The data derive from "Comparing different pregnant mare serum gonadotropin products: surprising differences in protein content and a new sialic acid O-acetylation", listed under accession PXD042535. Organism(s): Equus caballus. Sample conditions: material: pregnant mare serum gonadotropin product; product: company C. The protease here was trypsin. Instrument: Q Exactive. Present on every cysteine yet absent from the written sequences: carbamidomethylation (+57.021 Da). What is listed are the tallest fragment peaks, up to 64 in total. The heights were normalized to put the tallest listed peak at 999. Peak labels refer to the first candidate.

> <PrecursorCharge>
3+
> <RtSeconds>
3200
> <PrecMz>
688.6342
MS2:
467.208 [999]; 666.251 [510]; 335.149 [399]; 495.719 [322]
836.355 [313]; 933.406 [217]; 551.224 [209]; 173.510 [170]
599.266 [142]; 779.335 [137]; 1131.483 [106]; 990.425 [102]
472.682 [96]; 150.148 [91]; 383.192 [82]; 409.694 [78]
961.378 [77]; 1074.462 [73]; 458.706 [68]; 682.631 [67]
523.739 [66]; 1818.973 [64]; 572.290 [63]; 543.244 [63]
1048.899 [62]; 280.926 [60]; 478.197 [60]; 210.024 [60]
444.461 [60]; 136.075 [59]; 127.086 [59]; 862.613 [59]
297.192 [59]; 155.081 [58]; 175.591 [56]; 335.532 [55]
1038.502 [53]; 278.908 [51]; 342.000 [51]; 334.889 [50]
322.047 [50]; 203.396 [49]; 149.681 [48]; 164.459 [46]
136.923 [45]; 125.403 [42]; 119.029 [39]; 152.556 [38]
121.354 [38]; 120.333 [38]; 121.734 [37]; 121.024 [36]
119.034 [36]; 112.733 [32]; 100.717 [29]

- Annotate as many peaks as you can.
  467.208,y8^2
666.251,y5
335.149,y2
495.719,y9^2
836.355,y7
933.406,y8
551.224,y4
599.266,int(PGLDTD)
779.335,y6
1131.483,b10
990.425,y9
472.682,b8-NH3^2
383.192,int(PGLD)
961.378,b8
1074.462,b9
682.631,parent-H2O^3
136.075,Imm-Y
127.086,int(GP-CO)
155.081,int(GP)

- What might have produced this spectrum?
    GTYLHNDCLGPGLDTDCR: 99%

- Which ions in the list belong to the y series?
  y2, y4, y5, y6, y7, y8 and y9.